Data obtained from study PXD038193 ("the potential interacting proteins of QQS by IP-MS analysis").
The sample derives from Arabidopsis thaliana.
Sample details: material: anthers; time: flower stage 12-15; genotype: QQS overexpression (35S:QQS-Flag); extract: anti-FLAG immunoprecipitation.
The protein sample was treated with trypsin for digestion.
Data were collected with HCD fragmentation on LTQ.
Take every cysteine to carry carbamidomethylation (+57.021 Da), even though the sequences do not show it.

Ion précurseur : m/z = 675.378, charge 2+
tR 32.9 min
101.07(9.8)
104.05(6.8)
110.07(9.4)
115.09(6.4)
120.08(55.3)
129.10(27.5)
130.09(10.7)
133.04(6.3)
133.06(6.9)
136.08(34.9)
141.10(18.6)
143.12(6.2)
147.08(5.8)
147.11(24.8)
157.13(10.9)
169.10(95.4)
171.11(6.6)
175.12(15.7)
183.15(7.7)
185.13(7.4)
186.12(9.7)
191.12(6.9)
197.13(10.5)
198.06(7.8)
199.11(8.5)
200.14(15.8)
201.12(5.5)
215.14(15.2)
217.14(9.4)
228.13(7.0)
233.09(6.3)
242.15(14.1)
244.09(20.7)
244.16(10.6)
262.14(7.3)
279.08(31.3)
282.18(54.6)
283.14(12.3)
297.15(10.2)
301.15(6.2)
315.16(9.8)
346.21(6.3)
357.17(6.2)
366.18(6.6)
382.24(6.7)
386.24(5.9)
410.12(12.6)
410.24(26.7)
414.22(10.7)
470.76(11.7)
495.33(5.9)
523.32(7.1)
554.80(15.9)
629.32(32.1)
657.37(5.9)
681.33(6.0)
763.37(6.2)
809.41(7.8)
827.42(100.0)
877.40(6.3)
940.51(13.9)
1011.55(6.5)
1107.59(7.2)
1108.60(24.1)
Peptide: GAIPALPTPADAQK (prob. 99%)
Mods: none
Formula: C60H100N16O19
Theoretical neutral mass: 1348.7351 Da
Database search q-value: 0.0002
Measured neutral mass: 1348.741 Da
Order not fixed by the main ion series: G1-I3, P7-T8, P9-D11, A12-Q13
Annotation:
ion	m/z
a2	101.07
y1-18	129.10
y1-17	130.09
y1	147.11
b3	242.15
internal AIP	282.18
y3	346.21
y7-17^2+	357.17
a5	382.24
b5	410.24
y9^2+	470.76
a6	495.33
b6	523.32
y11^2+	554.80
y6	629.32
y8-18	809.41
y8	827.42
y9	940.51
y10	1011.55
y11	1108.60